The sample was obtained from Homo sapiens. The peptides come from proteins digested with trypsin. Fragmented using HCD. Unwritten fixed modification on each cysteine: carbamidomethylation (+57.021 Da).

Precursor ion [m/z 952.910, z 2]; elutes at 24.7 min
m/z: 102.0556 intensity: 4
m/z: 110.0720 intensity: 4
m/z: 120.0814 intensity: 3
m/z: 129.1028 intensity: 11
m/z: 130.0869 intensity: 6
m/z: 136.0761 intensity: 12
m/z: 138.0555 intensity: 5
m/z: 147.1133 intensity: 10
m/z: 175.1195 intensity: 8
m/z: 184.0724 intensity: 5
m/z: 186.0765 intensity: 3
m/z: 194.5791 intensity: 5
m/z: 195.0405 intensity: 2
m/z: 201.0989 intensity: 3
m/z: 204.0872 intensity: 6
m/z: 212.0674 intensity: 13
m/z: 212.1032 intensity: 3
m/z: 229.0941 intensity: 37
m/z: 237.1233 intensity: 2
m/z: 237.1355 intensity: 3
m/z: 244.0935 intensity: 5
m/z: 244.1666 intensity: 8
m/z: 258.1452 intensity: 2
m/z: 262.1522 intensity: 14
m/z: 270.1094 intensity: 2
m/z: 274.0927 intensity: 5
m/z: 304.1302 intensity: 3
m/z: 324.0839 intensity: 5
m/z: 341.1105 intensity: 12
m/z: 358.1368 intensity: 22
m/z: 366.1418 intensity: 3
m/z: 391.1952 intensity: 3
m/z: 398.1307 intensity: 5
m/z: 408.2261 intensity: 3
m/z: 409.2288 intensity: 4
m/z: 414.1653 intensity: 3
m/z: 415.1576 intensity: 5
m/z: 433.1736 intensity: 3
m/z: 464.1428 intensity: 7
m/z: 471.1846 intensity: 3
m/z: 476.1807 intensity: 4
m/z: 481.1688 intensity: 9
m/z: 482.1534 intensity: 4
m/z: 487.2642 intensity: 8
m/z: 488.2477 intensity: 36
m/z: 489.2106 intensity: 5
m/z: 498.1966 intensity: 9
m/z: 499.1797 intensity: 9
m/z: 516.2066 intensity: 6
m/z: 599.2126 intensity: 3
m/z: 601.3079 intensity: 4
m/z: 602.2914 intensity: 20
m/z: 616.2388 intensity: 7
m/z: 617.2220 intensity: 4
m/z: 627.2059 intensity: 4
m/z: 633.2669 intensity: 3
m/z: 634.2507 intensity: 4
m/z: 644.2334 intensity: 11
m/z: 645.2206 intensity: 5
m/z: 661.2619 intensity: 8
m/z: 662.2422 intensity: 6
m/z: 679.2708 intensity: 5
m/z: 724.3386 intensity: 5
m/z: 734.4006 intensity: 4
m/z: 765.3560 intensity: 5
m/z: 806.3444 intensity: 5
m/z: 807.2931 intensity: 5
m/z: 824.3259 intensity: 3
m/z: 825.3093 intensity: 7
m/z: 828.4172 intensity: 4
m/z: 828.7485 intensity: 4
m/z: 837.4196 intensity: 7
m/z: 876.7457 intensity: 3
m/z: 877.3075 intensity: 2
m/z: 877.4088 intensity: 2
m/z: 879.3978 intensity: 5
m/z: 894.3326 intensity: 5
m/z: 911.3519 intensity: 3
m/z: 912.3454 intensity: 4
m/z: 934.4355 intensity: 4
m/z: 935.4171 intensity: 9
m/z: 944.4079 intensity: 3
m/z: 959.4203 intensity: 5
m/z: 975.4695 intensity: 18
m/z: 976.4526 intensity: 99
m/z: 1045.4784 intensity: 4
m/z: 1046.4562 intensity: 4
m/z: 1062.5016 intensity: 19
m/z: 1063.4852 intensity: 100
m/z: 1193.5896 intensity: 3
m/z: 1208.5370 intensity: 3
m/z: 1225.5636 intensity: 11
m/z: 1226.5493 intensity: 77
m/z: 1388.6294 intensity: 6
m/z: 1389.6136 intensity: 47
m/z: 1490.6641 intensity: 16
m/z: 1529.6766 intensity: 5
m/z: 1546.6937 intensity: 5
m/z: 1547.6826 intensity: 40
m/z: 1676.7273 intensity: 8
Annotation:
y1	175.1195
y2	262.1522
y3	391.1952
y4	488.2477
y5	602.2914
y6	765.3560
y7	879.3978
y8	976.4526
y9	1063.4852
y10	1226.5493
y11	1389.6136
y12	1490.6641
y13	1547.6826
y14	1676.7273
b2	229.0941
b3	358.1368
b4	415.1576
b5	516.2066
b6	679.2708
y8-17	959.4203
y9-18	1045.4784
y9-17	1046.4562
y10-18	1208.5370
y13-18	1529.6766
b2-17	212.0674
b3-17	341.1105
b4-17	398.1307
b5-18	498.1966
b5-17	499.1797
b6-18	661.2619
b6-17	662.2422
b7-18	824.3259
b7-17	825.3093
b8-18	911.3519
b8-17	912.3454
a2	201.0989
internal-PN	212.1032
internal-NE	244.0935
internal-YYS	414.1653
internal-PNYN	489.2106
imm E	102.0556
imm Y	136.0761
Assignment: NNEGTYYSPNYNPQ(+0.98)SR
Assignment confidence: confident, 98%
Other contenders: none found
Formula: C81H113N23O31
Bonds covered: 14 of 15
Source protein: Ceruloplasmin (CP, P00450)
Protein positions: 485-500
Taxon: Homo sapiens
Neutral mass: 1903.805 Da